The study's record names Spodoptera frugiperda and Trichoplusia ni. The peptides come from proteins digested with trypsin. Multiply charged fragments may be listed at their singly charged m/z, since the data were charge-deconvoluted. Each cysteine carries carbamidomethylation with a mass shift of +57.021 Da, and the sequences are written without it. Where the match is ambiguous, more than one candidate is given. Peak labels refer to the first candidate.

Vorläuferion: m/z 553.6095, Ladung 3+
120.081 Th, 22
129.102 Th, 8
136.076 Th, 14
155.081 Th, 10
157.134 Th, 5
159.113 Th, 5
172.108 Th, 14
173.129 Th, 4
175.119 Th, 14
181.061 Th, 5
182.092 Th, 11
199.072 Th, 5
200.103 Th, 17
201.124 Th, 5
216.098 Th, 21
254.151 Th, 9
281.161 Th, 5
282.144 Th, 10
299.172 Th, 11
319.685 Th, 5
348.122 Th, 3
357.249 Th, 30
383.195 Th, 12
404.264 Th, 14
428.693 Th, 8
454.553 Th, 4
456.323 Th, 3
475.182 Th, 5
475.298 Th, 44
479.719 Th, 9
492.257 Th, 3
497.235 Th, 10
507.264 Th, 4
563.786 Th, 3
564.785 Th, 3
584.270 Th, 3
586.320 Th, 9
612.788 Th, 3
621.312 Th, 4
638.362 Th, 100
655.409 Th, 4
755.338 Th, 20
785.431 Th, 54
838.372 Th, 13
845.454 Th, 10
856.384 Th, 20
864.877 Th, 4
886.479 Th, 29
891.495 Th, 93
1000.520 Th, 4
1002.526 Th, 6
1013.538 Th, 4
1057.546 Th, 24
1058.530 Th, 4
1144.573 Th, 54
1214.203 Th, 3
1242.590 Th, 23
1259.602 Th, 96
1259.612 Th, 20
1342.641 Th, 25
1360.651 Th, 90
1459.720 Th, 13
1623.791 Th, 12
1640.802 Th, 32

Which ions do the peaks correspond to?
175.119: y1, 404.264: y3, 475.298: y4, 638.362: y5, 319.685: y5++, 785.431: y6, 886.479: y7, 1000.520: y8, 1057.546: y9, 1144.573: y10, 1259.602: y11, 1360.651: y12, 1459.720: y13, 200.103: b2, 299.172: b3, 563.786: y10-H2O++, 1342.641: y12-H2O, 182.092: b2-H2O, 281.161: b3-H2O, 282.144: b3-NH3, 383.195: b4-NH3, 497.235: b5-H2O, 584.270: b6-H2O, 755.338: b8-H2O, 856.384: b9-H2O, 172.108: a2, 173.129: internal VT-CO, 201.124: internal VT, 216.098: internal NT, 120.081: imm. F, 136.076: imm. Y

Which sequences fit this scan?
QAVTN(deam)SGNTFYATKR - high, 98%

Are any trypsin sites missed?
The sequence shows 1: after K14.

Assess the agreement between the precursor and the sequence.
Against the calculated m/z of 553.6093, the error is +0.4 ppm.

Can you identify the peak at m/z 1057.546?
m/z 1057.546 is due to y9, that is, the last 9 residues (GNTFYATKR), charge 1+.

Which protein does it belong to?
Heat shock 70 kDa protein cognate 5 (LOC118278928, A0A5Q0TYX6, Spodoptera frugiperda), residues 114 to 128; number of other genes with the same peptide: 4.